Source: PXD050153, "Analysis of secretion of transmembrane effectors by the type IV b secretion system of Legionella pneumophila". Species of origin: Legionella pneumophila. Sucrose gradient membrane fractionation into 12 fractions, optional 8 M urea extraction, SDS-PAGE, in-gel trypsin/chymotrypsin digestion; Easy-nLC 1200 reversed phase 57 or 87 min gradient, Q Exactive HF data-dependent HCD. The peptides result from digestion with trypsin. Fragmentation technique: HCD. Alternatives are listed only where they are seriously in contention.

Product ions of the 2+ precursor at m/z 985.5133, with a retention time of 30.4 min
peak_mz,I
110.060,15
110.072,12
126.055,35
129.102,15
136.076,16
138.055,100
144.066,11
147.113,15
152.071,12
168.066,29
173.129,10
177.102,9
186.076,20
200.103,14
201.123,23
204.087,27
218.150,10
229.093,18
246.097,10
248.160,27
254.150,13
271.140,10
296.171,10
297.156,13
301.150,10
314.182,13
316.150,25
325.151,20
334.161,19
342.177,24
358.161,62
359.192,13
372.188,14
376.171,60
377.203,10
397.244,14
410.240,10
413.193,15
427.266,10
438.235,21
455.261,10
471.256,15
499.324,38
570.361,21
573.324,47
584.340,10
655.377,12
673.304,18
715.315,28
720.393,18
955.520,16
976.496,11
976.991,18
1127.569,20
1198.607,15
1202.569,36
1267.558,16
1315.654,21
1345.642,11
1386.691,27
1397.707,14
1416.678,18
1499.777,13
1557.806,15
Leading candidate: VTAQALAISEHEFPVETK
Reliability: near certain
Mods: none; Chemical formula: C88H140N22O29; Precursor mass error: -1.8 ppm; Explained intensity: 30%; Neutral mass: 1969.012 Da; Order not fixed by the main ion series: V1-T2, A3-A5, S9-E12, P14-V15
Marked peaks: {"y1": 147.113, "y2": 248.160, "y3": 377.203, "y5": 573.324, "y6": 720.393, "y10": 1202.569, "y11": 1315.654, "y12": 1386.691, "y13": 1499.777, "b2": 201.123, "b5": 471.256, "b6": 584.340, "b7": 655.377, "b13": 1397.707, "y1-H2O": 129.102, "y3-H2O": 359.192, "b3-H2O": 254.150, "a2": 173.129, "internal AQA": 271.140, "internal TAQ": 301.150, "internal TAQA": 372.188, "imm(H)": 110.072}